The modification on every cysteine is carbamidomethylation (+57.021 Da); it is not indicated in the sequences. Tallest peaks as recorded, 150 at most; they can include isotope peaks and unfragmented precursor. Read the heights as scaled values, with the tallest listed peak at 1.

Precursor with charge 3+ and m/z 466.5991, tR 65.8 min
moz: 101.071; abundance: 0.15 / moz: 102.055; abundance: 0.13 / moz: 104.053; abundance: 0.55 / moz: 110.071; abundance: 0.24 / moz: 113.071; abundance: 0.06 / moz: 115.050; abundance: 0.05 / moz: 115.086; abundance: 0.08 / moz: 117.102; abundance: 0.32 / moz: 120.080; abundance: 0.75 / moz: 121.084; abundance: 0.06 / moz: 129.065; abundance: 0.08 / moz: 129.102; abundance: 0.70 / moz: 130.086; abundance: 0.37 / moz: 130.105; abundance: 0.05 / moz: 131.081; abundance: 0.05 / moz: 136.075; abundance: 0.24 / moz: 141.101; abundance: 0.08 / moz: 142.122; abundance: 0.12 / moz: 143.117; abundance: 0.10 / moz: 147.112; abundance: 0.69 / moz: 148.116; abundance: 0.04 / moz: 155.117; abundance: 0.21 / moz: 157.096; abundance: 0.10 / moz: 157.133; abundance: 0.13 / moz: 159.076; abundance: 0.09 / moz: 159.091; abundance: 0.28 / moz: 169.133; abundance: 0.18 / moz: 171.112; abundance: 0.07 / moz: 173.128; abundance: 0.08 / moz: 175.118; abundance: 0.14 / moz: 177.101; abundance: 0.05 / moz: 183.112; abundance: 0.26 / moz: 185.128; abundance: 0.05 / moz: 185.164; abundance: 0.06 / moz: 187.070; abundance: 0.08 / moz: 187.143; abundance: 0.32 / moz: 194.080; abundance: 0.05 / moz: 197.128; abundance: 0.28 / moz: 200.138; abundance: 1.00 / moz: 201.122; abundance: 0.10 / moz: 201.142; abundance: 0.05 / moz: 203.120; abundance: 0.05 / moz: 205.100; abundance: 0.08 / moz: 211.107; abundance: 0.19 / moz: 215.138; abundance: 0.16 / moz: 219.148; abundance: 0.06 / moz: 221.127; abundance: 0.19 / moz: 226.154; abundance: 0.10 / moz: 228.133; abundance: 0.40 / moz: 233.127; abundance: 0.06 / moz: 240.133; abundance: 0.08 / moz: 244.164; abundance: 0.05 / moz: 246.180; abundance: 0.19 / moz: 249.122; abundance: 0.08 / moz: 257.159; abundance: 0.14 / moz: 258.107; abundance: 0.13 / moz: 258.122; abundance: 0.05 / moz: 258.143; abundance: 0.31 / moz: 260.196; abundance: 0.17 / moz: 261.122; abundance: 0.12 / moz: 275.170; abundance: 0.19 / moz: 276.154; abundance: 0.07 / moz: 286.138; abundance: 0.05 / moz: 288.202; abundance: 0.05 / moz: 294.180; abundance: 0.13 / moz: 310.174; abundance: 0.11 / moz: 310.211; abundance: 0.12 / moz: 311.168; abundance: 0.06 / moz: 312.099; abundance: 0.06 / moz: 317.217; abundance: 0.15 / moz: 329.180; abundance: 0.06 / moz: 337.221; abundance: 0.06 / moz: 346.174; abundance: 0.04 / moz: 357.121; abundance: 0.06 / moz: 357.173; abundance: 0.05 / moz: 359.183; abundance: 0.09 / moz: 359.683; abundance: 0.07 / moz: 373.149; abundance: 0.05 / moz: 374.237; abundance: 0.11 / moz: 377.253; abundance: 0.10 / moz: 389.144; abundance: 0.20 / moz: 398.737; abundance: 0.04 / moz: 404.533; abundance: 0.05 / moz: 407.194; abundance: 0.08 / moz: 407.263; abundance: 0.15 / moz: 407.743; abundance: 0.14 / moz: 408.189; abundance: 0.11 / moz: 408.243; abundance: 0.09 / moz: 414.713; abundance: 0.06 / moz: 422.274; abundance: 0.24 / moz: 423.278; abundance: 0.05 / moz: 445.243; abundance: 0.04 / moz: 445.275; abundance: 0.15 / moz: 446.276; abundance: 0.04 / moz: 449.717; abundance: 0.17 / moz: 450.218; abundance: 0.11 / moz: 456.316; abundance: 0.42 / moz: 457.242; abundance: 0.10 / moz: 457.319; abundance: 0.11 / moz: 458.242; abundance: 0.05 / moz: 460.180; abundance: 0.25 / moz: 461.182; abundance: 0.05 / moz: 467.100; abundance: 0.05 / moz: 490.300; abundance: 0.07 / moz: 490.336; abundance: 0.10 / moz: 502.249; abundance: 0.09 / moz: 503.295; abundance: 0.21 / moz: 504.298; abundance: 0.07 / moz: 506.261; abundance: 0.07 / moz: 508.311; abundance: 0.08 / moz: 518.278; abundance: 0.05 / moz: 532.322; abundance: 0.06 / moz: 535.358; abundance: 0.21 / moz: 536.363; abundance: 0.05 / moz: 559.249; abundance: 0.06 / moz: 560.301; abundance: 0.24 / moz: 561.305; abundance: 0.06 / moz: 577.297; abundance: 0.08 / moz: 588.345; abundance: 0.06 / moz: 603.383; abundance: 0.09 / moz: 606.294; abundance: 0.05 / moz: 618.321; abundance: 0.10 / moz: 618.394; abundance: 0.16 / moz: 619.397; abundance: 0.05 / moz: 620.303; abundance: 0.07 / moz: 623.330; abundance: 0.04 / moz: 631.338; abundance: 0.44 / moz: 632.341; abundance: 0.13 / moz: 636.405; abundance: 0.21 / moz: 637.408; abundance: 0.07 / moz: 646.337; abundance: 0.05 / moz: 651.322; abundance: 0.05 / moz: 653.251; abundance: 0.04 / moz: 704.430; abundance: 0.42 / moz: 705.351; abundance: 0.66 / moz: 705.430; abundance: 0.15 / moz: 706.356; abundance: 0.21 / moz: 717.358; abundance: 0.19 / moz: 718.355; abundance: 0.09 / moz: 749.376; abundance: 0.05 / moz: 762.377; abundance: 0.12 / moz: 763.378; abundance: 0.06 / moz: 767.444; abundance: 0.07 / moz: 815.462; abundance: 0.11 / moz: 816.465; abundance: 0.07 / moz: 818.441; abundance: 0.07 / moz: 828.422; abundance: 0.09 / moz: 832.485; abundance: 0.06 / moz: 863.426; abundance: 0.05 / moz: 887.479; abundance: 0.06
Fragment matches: 101.071: imm(Q); 104.053: imm(M); 129.102: y(1)-H2O; 130.086: y(1)-NH3; 130.105: y(1)-H2O isotope; 147.112: y(1); 148.116: y(1) isotope; 226.154: b(2); 257.159: y(2)-H2O; 258.107: ADA internal; 258.143: y(2)-NH3; 275.170: y(2); 286.138: DAV internal; 294.180: PPV internal; 310.211: PVL internal; 357.173: ADAV internal; 374.237: y(3); 389.144: MADA internal; 407.263: PPVL internal; 422.274: b(4); 423.278: b(4) isotope; 445.243: VLTM internal; 445.275: y(4); 446.276: y(4) isotope; 508.311: PPVLT internal; 535.358: b(5); 536.363: b(5) isotope; 560.301: y(5); 561.305: y(5) isotope; 618.394: b(6)-H2O; 619.397: b(6)-H2O isotope; 631.338: y(6); 632.341: y(6) isotope; 636.405: b(6); 637.408: b(6) isotope; 762.377: y(7); 763.378: y(7) isotope; 767.444: b(7); 863.426: y(8)
Putative IDs:
#1 KPPVLTMADAVQK [confident, 99%]
Precursor error: +0.5 ppm
Share of listed intensity explained: 32%
Bonds covered: 10 of 12
From protein: Envoplakin a (evpla, A0A671YGU6)
Taxon: Sparus aurata
Observed mass: 1396.775 Da
Order not shown by the fragments: K1-P2, P3-V4

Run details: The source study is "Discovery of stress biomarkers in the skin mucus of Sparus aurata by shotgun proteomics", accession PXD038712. Taxon: Sparus aurata. Sample details: material: skin mucus; treatment: hypoxia. Proteins were cut into peptides with trypsin. Acquisition instrument: Q Exactive.